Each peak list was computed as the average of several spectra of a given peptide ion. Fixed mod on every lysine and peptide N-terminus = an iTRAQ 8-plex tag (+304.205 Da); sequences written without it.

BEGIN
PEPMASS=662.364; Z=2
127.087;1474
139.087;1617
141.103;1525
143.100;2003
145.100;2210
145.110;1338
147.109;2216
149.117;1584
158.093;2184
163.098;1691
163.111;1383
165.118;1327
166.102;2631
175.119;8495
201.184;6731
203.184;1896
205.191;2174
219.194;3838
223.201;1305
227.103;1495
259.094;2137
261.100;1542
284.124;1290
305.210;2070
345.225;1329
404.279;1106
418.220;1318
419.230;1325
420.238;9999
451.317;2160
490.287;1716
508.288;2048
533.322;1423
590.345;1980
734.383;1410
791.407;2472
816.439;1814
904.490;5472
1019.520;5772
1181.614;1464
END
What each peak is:
- 175.119: y1 +R
- 508.288: y4 +VSF
- 734.383: y6 +PE
- 791.407: y7 +G
- 904.490: y8 +L
- 420.238: b1 +D
- 533.322: b2 +L
- 590.345: b3 +G
- 816.439: b5 +PE
- 158.093: y1-NH3
- 284.124: internal GPE
- 305.210: cleaved tag
Possible identities: {"DLGPEVSFR": "99%"}
Molecular formula: C52[13C]7H94N15[15N]O18
From protein: Probable anaerobic dimethyl sulfoxide reductase chain YnfG (ynfG, P0AAJ1)
Location: 29-37
Protein's organism: Escherichia coli

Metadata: Sample: Escherichia coli. Which fragmentation method? HCD.